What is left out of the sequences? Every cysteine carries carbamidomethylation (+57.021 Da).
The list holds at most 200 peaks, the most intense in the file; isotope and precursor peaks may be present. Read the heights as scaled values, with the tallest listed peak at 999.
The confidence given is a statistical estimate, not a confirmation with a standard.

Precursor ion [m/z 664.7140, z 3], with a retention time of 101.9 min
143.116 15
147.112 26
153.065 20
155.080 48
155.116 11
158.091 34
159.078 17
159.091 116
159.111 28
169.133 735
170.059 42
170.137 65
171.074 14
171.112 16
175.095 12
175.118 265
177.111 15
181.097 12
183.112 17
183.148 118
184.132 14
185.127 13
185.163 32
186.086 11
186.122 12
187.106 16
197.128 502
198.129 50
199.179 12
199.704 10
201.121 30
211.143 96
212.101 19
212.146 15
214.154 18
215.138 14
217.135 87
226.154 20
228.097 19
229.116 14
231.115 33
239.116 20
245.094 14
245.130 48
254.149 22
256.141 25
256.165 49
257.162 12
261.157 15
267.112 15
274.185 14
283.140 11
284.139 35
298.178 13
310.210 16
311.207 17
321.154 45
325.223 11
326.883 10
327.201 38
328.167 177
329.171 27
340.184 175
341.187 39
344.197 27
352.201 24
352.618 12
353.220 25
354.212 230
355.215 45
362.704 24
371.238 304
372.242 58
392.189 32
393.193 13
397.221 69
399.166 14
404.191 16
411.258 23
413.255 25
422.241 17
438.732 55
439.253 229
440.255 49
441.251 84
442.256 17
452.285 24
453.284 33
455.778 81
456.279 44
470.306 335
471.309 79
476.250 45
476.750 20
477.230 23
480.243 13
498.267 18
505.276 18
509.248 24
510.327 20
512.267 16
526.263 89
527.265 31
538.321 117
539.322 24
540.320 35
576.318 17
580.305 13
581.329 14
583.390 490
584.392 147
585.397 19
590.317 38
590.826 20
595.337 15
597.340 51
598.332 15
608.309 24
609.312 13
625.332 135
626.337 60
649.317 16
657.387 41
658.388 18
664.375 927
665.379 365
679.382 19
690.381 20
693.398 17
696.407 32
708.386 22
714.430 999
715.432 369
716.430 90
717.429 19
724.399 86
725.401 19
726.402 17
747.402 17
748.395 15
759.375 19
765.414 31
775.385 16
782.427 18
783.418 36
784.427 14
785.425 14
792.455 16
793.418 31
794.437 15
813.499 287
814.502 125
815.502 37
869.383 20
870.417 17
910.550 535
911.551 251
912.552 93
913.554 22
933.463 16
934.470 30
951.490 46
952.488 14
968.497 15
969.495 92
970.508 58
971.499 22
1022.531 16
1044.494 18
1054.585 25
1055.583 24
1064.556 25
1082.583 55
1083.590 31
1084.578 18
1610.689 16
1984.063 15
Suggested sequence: WPIEVVSTGLPVMIVPVR (confidence 99%)
PTMs: none
Elemental formula: C94H154N22O23S
Calculated monoisotopic mass: 1991.1278 Da
Precursor error: -3.8 ppm
Matched intensity: 73%
From protein: Putative isomerase (yddE, A0A0K2GC12)
Position in protein: 165-182
Neutral mass: 1991.120 Da
Peaks accounted for: 714.430 -> y6 | 169.133 -> int PV-CO | 910.550 -> y8 | 197.128 -> int PV | 583.390 -> y5 | 715.432 -> y6 iso1 | 470.306 -> y4 | 371.238 -> y3 | 813.499 -> y7 | 175.118 -> y1 | 911.551 -> y8 iso1 | 354.212 -> y3-NH3 | 439.253 -> int PIEV | 328.167 -> int PVM | 340.184 -> int PIE | 584.392 -> y5 iso1 | 625.332 -> b5 | 814.502 -> y7 iso1 | 183.148 -> int PI-CO | 538.321 -> int PIEVV | 159.091 -> imm(W) | 211.143 -> int PI | 912.552 -> y8 iso2 | 969.495 -> b9 | 716.430 -> y6 iso2 | 526.263 -> b4 | 217.135 -> int MI-CO | 724.399 -> b6 | 441.251 -> int LPVM | 455.778 -> y8 2+ | 471.309 -> y4 iso1 | 397.221 -> b3 | 170.137 -> int PV-CO iso1 | 626.337 -> b5 iso1 | 372.242 -> y3 iso1 | 1082.583 -> b10 | 597.340 -> a5 | 198.129 -> int PV iso1 | 440.255 -> int PIEV iso1 | 245.130 -> int MI | 951.490 -> b9-H2O | 355.215 -> y3-NH3 iso1 | 456.279 -> y8 2+ iso1 | 341.187 -> int PIE iso1 | 815.502 -> y7 iso2 | 284.139 -> b2 | 540.320 -> int PVMIV | 158.091 -> y1-NH3 | 453.284 -> y4-NH3 | 231.115 -> int VM | 696.407 -> a6 | 527.265 -> b4 iso1 | 1083.590 -> b10 iso1 | 793.418 -> b7-H2O | 201.121 -> int EV-CO | 159.111 -> int VS-CO | 344.197 -> int VMI | 329.171 -> int PVM iso1 | 256.141 -> a2 | 1054.585 -> a10 | 1055.583 -> a10 iso1 | 539.322 -> int PIEVV iso1 | 913.554 -> y8 iso3 | 717.429 -> y6 iso3 | 725.401 -> b6 iso1 | 585.397 -> y5 iso2 | 498.267 -> a4 | 442.256 -> int LPVM iso1 | 726.402 -> b6 iso2 | 171.112 -> int GL | 187.106 -> int VS | 310.210 -> int LPV | 143.116 -> int GL-CO | 212.146 -> int PI iso1 | 274.185 -> y2 | 952.488 -> b9-H2O iso1 | 229.116 -> int EV | 257.162 -> y2-NH3 | 186.122 -> y3 2+

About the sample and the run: Biological source: Nitrospira moscoviensis. Experimental condition: run type: fraction series; strain: M-1; genome: NZ_CP011801.1; material: cells; medium: NOB mineral salts medium with nitrite; setting: membrane bioreactor, steady state; extract: soluble protein fraction, high pH reversed-phase fractionated; fraction: high pH fraction 8. Protease used: trypsin. MS used: Q Exactive.